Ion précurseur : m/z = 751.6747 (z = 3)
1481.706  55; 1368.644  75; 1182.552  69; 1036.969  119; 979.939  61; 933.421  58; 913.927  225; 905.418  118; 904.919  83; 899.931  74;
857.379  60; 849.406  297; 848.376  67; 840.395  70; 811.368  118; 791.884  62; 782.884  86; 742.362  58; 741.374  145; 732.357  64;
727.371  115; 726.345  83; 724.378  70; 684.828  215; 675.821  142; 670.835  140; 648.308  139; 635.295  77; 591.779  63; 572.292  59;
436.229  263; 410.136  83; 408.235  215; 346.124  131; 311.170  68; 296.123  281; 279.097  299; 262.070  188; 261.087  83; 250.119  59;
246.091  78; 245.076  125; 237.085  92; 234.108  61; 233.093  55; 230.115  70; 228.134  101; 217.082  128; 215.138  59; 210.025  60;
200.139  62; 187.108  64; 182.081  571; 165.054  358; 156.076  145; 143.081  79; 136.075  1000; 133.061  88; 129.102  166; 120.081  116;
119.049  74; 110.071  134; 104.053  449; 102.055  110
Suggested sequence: IANHPDYKQDSVITDEMNY (confidence 0.99)
Chemical formula: C97H145N25O35S | Calculated mass: 2252.0056 Da | From protein: Glutamate--cysteine ligase catalytic subunit (GCLC, P48506) | Taxon: Homo sapiens
Marked peaks:
  102.06 immonium E
  104.05 immonium M
  110.07 immonium H
  136.08 immonium Y
  182.08 y1
  187.11 internal SV
  215.14 internal IT
  217.08 internal TD
  233.09 internal EM-CO
  245.08 internal DE
  246.09 internal MN
  261.09 internal EM
  279.10 y2-NH3
  296.12 y2
  346.12 internal TDE
  408.24 a4
  410.14 y3-NH3
  436.23 b4
  591.78 b10^2
  635.30 b11^2
  648.31 b6
  675.82 b12-H2O^2
  684.83 b12^2
  732.36 b13-H2O^2
  741.37 b13^2
  782.88 b14-H2O^2
  811.37 b7
  840.40 b15-H2O^2
  849.41 b15^2
  904.92 b16-H2O^2
  905.42 b16-NH3^2
  913.93 b16^2
  1182.55 b10
  1368.64 b12

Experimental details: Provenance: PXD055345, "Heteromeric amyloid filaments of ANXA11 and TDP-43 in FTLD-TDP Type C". Sample: Homo sapiens. Conditions of this sample: material: prefrontal cortex, sarkosyl-insoluble filament extract; clinical group: FTLD-TDP type C; extract: sarkosyl-insoluble, chymotrypsin digest; fraction: 2. Proteins were cut into peptides with chymotrypsin. Note that the data were acquired on Q Exactive Plus with HCD fragmentation.